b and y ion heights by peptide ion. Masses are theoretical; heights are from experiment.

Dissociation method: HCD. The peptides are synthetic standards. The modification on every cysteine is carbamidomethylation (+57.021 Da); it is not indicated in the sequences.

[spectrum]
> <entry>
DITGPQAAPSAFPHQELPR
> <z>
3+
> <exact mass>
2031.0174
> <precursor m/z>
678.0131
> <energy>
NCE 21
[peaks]
MZ 639.833 INT 1.00 = y11++
MZ 823.426 INT 0.85 = y15++
MZ 851.937 INT 0.80 = y16++
MZ 675.352 INT 0.74 = y12++
MZ 902.460 INT 0.50 = y17++
MZ 710.870 INT 0.46 = y13++
MZ 229.118 INT 0.37 = b2
MZ 330.166 INT 0.24 = b3
MZ 683.336 INT 0.17 = b7
MZ 754.373 INT 0.13 = b8
MZ 387.187 INT 0.11 = b4
MZ 876.469 INT 0.11 = y7
MZ 1278.659 INT 0.11 = y11
MZ 438.738 INT 0.09 = y7++
MZ 774.900 INT 0.09 = y14++
MZ 612.299 INT 0.04 = b6
MZ 512.272 INT 0.02 = y8++
MZ 591.307 INT 0.02 = y10++
MZ 1023.537 INT 0.02 = y8

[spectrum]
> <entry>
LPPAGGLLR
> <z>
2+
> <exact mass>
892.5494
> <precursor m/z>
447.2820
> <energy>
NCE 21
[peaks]
MZ 683.420 INT 1.00 = y7
MZ 390.740 INT 0.99 = y8++
MZ 211.144 INT 0.37 = b2
MZ 342.214 INT 0.19 = y7++
MZ 515.330 INT 0.04 = y5
MZ 586.367 INT 0.04 = y6
MZ 379.234 INT 0.02 = b4
MZ 780.473 INT 0.02 = y8
MZ 308.197 INT 0.01 = b3

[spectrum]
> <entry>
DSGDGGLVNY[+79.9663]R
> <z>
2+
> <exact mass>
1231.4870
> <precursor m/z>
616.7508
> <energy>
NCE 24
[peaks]
MZ 631.260 INT 1.00 = y4
MZ 532.192 INT 0.80 = y3
MZ 858.387 INT 0.54 = y7
MZ 515.721 INT 0.39 = y9++
MZ 801.365 INT 0.30 = y6
MZ 602.242 INT 0.25 = b7
MZ 744.344 INT 0.24 = y5
MZ 375.115 INT 0.18 = b4
MZ 203.066 INT 0.16 = b2
MZ 973.414 INT 0.16 = y8
MZ 701.310 INT 0.14 = b8
MZ 1030.435 INT 0.14 = y9
MZ 432.136 INT 0.11 = b5
MZ 489.158 INT 0.10 = b6
MZ 559.237 INT 0.10 = y10++
MZ 418.149 INT 0.08 = y2
MZ 487.211 INT 0.08 = y8++
MZ 260.088 INT 0.07 = b3
MZ 175.119 INT 0.06 = y1
MZ 429.697 INT 0.05 = y7++